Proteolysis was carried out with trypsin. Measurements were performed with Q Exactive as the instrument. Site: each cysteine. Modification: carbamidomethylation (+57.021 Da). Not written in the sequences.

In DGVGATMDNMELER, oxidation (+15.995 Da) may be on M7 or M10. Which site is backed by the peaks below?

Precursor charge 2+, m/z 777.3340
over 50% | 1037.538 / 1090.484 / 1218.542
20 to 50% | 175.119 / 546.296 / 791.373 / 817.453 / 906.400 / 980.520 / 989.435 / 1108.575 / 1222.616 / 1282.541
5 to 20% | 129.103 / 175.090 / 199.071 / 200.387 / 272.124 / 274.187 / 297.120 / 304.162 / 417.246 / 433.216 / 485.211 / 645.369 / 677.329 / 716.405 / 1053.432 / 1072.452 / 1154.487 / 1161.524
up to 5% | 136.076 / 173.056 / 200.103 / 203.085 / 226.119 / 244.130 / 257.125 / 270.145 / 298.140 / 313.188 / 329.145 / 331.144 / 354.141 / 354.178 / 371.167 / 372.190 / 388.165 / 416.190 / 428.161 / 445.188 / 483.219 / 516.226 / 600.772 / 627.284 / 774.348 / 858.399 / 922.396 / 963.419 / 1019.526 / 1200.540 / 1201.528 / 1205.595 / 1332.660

The residue carrying it is M7: DGVGATM[Oxidation]DNMELER. A fit to y5 at 677.329, y6 at 791.373 and y7 at 906.400 is obtained with M7 and not with M10.

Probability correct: 99%
Fragment matches: 173.056 [b2], 175.119 [y1], 244.130 [a3], 272.124 [b3], 304.162 [y2], 329.145 [b4], 417.246 [y3], 445.188 [y7-NH3++], 483.219 [b6-H2O], 677.329 [y5], 774.348 [y6-NH3], 791.373 [y6], 906.400 [y7], 989.435 [y8-CH4SO], 1053.432 [y8], 1090.484 [y9-CH4SO], 1154.487 [y9], 1161.524 [y10-CH4SO], 1218.542 [y11-CH4SO], 1282.541 [y11]